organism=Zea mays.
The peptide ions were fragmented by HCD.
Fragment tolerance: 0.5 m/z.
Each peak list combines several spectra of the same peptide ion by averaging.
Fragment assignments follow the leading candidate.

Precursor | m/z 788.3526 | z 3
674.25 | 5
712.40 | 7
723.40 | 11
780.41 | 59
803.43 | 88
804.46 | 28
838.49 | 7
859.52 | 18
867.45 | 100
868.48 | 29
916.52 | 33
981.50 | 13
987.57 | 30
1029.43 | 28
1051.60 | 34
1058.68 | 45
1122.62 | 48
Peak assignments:
y6 723.40
y7 780.41
y8 867.45
y10 1051.60
y11 1122.62
b7 712.40
b10 1029.43
y8 iso1 868.48
Ranked matches:
1. SSS[Phospho]AIGESDDLVAALSGM[Oxidation]NLSSR | 30%
2. SS[Phospho]SAIGESDDLVAALSGM[Oxidation]NLSSR | 25%
3. S[Phospho]SSAIGESDDLVAALSGM[Oxidation]NLSSR | 20%
4. SSSAIGES[Phospho]DDLVAALSGM[Oxidation]NLSSR | 15%